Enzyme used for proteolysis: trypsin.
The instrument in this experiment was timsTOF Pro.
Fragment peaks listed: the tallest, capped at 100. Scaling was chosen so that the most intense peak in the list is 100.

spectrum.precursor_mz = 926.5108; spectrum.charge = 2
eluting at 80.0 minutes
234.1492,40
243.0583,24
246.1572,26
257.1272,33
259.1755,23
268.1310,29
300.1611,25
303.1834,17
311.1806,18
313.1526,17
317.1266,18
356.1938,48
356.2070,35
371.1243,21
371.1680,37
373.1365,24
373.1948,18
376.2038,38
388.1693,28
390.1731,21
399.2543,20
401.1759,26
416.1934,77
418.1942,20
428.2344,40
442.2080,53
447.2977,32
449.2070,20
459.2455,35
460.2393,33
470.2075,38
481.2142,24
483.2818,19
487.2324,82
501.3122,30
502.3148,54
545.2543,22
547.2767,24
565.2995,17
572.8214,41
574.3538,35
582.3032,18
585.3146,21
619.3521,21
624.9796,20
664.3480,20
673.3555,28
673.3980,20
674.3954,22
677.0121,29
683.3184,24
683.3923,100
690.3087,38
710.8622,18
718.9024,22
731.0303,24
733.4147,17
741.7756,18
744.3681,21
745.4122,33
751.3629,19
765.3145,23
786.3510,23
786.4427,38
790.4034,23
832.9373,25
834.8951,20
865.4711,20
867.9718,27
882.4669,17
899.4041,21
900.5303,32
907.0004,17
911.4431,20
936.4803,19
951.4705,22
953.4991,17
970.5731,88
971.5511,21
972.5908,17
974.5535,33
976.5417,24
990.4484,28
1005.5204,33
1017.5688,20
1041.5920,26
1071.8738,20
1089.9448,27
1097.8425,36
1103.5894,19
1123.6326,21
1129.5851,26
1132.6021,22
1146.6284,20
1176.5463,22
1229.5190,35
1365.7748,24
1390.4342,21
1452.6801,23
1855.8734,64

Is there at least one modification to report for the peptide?
No modification to report.

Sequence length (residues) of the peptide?
19 residues long.

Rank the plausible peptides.
MGQVAPNLAALIGDVVGAR
ID confidence: 99%

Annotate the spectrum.
246.1572 y2, 303.1834 y3, 317.1266 b3, 356.1938 internal GQVA, 416.1934 b4, 470.2075 b5-NH3, 487.2324 b5, 501.3122 y5, 673.3555 y7, 674.3954 y14-H2O^2, 683.3923 y14^2, 718.9024 y15^2, 786.4427 y8, 882.4669 b9, 953.4991 b10, 970.5731 y10, 1041.5920 y11, 1365.7748 y14

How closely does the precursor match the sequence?
The m/z should be 926.5091 in theory, so the error is +1.8 ppm.

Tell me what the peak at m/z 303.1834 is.
The peak at m/z 303.1834 belongs to y3, i.e. the last 3 residues (GAR), charge 1+.